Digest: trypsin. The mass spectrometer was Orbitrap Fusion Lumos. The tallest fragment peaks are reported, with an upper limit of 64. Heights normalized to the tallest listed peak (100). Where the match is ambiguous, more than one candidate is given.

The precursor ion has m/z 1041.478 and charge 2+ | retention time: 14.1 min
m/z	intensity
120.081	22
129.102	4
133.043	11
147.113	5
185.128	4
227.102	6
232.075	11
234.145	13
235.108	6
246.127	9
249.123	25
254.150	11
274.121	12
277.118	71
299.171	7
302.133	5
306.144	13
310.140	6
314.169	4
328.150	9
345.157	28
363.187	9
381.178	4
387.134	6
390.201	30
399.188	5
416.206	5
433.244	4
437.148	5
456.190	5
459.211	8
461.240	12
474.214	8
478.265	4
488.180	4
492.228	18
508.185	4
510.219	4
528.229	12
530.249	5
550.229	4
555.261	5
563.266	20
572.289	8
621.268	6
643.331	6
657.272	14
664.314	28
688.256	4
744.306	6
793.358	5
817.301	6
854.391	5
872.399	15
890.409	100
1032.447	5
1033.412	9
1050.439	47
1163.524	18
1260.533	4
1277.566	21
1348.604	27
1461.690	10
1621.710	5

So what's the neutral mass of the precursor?
The value is 2080.941 Da, the product of (m/z − 1.00728) and 2.

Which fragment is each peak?
y1 147.11
y2 234.15
y3 363.19
y4 492.23
y5 563.27
y6 664.31
y7 793.36
y8 890.41
y9 1050.44
y10 1163.52
y11 1277.57
y12 1348.60
y13 1461.69
y14 1621.71
b2 277.12
b3 390.20
b4 461.24
b5 621.27
y1-H2O 129.10
y4-H2O 474.21
y8-H2O 872.40
y9-NH3 1033.41
y11-NH3 1260.53
a2 249.12
a4 433.24
int(LA) 185.13
int(PE) 227.10
int(AC[Carbamidomethyl]) 232.08
int(C[Carbamidomethyl]L-CO) 246.13
int(C[Carbamidomethyl]L) 274.12
int(LAN) 299.17
int(ETA) 302.13
int(PET-H2O) 310.14
int(ELA) 314.17
int(PET) 328.15
int(LAC[Carbamidomethyl]) 345.16
int(C[Carbamidomethyl]PE) 387.13
int(PETA) 399.19
int(C[Carbamidomethyl]PET) 488.18
int(PETAE) 528.23
int(PETAEE) 657.27
imm F 120.08
imm C(cam) 133.04

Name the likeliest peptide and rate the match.
1) FELAC[Carbamidomethyl]LANLC[Carbamidomethyl]PETAEESK - 99%

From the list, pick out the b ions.
b2, b3, b4 and b5.

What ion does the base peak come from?
The ion at m/z 890.409 is y8, corresponding to the last 8 residues (PETAEESK), charge 1+.